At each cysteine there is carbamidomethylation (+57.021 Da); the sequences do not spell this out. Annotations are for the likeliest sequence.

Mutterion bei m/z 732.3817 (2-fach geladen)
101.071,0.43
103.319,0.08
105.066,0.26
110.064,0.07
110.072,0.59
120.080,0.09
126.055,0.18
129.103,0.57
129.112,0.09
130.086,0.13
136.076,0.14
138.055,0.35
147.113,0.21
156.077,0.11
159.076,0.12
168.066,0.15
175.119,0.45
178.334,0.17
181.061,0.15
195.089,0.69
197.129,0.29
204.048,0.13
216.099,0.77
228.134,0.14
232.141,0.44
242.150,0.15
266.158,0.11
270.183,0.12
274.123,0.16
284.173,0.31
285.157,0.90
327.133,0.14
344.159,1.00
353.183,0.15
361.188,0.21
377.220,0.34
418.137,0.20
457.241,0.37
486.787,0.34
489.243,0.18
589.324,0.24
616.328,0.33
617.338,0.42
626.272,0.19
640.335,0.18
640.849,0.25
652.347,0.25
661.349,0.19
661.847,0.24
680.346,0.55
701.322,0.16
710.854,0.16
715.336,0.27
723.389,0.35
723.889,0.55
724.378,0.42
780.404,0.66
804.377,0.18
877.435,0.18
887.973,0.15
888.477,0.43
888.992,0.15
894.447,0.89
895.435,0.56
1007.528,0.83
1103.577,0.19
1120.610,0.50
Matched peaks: 175.12 [y1 +R], 232.14 [y2 +G], 361.19 [y3 +E], 489.24 [y4 +Q], 617.34 [y5 +K], 780.40 [y6 +Y], 894.45 [y7 +N], 1007.53 [y8 +L], 1120.61 [y9 +L], 216.10 [b2 +SQ], 344.16 [b3 +Q], 457.24 [b4 +L], 1103.58 [b9], 616.33 [y10-NH3++], 680.35 [y11-NH3++], 327.13 [b3-NH3], 723.39 [parent-H2O++], 228.13 [internal-LN], 242.15 [internal-QL], 101.07 [imm. Q], 136.08 [imm. Y], 723.89 [parent-H2O++ isotope]
Sequence: SQQLLNYKQEGR
Assignment confidence: 99%
Competing matches: -
Monoisotopic mass: 1462.7528 Da
Mass error: -2.7 ppm
Bonds covered: 10 of 11
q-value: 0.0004
From protein: Semenogelin-2 (SEMG2, Q02383)
Taxon: Homo sapiens

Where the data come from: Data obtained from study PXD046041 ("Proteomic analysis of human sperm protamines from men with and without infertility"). Taxon: Homo sapiens. Experimental condition: material: sperm; extract: acid-extracted protamines, gel bands of protamine 1 and 2. The enzyme used for digestion was trypsin. The instrument was Orbitrap Fusion Lumos.